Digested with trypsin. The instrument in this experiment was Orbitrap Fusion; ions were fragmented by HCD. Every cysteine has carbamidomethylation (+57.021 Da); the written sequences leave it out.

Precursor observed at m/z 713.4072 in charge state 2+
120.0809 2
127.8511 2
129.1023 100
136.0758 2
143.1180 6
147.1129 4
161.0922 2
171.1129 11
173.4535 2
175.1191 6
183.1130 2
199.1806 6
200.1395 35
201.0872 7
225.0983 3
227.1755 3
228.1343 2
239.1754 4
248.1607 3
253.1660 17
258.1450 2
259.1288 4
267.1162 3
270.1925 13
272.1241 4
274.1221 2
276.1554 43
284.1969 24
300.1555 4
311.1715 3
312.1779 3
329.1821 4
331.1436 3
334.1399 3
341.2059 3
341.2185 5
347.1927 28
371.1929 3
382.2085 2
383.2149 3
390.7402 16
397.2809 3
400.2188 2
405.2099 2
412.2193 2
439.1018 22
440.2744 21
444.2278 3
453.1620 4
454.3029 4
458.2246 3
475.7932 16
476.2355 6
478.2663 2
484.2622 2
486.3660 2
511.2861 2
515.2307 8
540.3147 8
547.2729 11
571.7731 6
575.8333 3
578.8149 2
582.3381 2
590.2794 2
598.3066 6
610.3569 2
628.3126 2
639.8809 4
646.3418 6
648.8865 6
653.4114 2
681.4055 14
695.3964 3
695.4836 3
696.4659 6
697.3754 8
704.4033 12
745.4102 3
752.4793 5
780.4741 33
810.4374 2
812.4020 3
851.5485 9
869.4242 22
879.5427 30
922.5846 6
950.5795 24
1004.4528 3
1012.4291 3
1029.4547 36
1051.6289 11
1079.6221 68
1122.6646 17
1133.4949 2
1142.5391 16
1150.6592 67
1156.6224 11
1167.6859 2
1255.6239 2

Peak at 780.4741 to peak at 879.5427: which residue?
The interval measures 99.0686 and matches valine (V), residue mass 99.0684.

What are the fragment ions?
143.1180 internal-AV-CO | 171.1129 internal-AV | 200.1395 internal-AK | 201.0872 internal-AE | 253.1660 b2-NH3 | 258.1450 y2-H2O | 259.1288 y2-NH3 | 270.1925 b2 | 272.1241 internal-AEA | 276.1554 y2 | 300.1555 internal-VAE | 329.1821 y3-H2O | 341.2059 b7++ | 347.1927 y3 | 371.1929 internal-VAEA | 390.7402 b8++ | 400.2188 internal-AEAK | 412.2193 internal-PGSAV | 440.2744 b9++ | 458.2246 y4-H2O | 475.7932 b10++ | 476.2355 y4 | 511.2861 internal-PGSAVV | 540.3147 b11++ | 547.2729 y5 | 575.8333 b12++ | 578.8149 y12++ | 582.3381 b6 | 639.8809 b13++ | 646.3418 y6 | 653.4114 a7 | 681.4055 b7 | 704.4033 parent-H2O++ | 745.4102 y7 | 752.4793 a8 | 780.4741 b8 | 851.5485 a9 | 879.5427 b9 | 922.5846 a10 | 950.5795 b10 | 1051.6289 a11 | 1079.6221 b11 | 1122.6646 a12 | 1150.6592 b12 | 1156.6224 y12

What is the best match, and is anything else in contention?
LRPGSAVVVAEAKE (0.99)